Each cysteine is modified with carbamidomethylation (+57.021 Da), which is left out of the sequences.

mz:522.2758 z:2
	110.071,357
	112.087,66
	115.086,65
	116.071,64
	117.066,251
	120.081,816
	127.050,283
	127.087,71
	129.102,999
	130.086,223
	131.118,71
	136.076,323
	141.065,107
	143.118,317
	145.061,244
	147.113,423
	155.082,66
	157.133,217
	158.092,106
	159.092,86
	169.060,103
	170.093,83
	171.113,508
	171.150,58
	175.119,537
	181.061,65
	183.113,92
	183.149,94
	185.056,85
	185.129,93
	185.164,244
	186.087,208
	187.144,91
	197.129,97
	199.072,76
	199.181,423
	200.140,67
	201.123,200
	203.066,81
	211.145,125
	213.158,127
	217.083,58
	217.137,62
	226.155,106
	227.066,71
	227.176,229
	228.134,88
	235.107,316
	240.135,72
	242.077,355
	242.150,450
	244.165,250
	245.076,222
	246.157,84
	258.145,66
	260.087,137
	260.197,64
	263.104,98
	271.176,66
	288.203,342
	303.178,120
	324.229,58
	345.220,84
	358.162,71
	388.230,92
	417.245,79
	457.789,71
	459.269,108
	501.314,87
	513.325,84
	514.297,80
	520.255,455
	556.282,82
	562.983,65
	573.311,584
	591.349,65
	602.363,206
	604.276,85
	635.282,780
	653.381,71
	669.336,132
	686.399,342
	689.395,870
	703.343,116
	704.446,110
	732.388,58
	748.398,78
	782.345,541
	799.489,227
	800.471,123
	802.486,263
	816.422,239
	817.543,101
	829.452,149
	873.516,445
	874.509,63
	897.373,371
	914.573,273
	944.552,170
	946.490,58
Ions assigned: 175.12 is y1 +R | 246.16 is y2 +A | 345.22 is y3 +V | 459.27 is y4 +N | 573.31 is y5 +N | 686.40 is y6 +L | 799.49 is y7 +L | 245.08 is b2 +ED | 358.16 is b3 +L | 158.09 is y1-17 | 556.28 is y5-17 | 227.07 is b2-18 | 217.08 is a2 | 112.09 is immonium R-17
Leading candidate: EDLLNNVAR (confidence 90%)
Mods: none
Error: -3.5 ppm
Share of listed intensity explained: 13%
Cleavages seen: 7 of 8
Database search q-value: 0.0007
Source protein: 4-aminobutyrate aminotransferase, mitochondrial (Abat, P61922)
Position in protein: 402-410
Protein's organism: Mus musculus
Precursor neutral mass: 1042.537 Da

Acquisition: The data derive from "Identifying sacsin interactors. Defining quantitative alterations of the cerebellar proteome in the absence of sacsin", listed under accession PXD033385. Species in the dataset: Homo sapiens and Mus musculus. Sample conditions: strain: C57BL/6; material: cerebellum; genotype: Sacs knockout; extract: whole tissue lysate (8 M urea); method: Orbitrap Exploris 480. Cleavage enzyme: trypsin. For these spectra the fragmentation method was HCD.